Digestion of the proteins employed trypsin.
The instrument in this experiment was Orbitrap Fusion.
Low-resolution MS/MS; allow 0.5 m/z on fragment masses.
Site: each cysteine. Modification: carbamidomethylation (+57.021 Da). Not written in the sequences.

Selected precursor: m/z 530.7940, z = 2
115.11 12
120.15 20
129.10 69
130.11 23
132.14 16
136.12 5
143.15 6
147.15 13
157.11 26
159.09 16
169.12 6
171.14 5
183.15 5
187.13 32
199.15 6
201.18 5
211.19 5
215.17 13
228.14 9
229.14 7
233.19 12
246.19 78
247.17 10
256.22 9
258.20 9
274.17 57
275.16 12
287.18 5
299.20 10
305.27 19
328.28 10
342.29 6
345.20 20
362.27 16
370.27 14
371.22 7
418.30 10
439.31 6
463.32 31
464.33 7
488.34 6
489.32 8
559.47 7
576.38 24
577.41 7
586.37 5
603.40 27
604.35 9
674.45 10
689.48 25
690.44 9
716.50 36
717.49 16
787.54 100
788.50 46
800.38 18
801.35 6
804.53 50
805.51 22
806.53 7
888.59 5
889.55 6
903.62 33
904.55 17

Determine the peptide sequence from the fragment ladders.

For precursor m/z 530.7940 and charge 2+: neutral mass 1059.573 Da.

y series, C-terminal residue first, counted from water plus a proton (19.018):
y1 147.15: +128.13 = K/Q
y3 305.27: +158.12 = a mass that would fit A + S, or G + T
y4 418.30: +113.03 = L/I
y5 489.32: +71.02 = A
y6 603.40: +114.08 = N
y7 716.50: +113.10 = L/I
y8 787.54: +71.04 = A
The gap from the last y ion to the whole peptide (MH+) is 273.04, which corresponds to a mass that would fit C(+57.02) + L/I, or S + W

The b-ion series, read from the N-terminus, with a start of 1.007 (one proton):
b2 274.17: +273.16 = a mass that would fit C(+57.02) + L/I, or S + W
b3 345.20: +71.03 = A

Reading, N- to C-terminus: [273.16]ALNAL[158.12](K/Q) (unresolved stretches are given as masses). Leu and Ile weigh the same, so both are written L.

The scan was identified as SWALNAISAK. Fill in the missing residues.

273.16 Da is SW, whose residues add up to 273.111.
158.12 Da is SA, whose residues add up to 158.069.
Peptide mass: 1059.571 Da (calculated).

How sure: near certain, 99%
Identified fragments:
- y8+, 787.54
- a2+, 246.19
- y1-H2O+, 129.10
- b2+, 274.17
- y8+ M+1, 788.50
- y7+, 716.50
- y6+, 603.40
- b3+, 345.20
- y3+, 305.27
- y7+ M+1, 717.49
- immonium W, 159.09
- y1+, 147.15
- y4+, 418.30
- y6+ M+1, 604.35
- b2-H2O+, 256.22
- y5+, 489.32
- y2-NH3+, 201.18
- y3-H2O+, 287.18
- y6-NH3+, 586.37